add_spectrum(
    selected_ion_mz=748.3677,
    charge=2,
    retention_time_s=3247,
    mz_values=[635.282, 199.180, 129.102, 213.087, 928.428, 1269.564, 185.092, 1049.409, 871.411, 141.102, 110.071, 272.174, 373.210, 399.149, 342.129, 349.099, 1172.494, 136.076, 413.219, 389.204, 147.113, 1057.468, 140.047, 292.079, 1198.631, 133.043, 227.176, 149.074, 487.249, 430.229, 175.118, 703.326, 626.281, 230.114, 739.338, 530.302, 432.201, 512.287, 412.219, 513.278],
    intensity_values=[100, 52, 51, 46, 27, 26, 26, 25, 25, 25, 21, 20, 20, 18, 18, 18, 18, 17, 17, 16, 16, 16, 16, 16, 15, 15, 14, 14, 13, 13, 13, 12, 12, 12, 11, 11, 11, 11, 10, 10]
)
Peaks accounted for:
129.102: y1-H2O
147.113: y1
185.092: int. PD-CO
199.180: a2
213.087: int. PD
227.176: b2
342.129: int. PDE
373.210: y3
399.149: int. PDEG
487.249: y4
626.281: y12-H2O²⁺
635.282: y12²⁺
703.326: y6
871.411: y8
928.428: y9
1057.468: y10
1172.494: y11
1269.564: y12
Candidate peptides:
- IIPDEGPASENPEK [99%]
Formula: C64H102N16O25 | Monoisotopic mass: 1494.7202 Da | Mass error: +0.4 ppm | Cleavages seen: 9 of 13 | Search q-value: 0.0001 | Residues whose order the peaks leave open: P7-A8, S9-E10, P12-E13

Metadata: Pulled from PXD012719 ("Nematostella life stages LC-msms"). Material from Nematostella vectensis was analysed. Proteolysis was carried out with trypsin. Spectra from Q Exactive, fragmentation method HCD.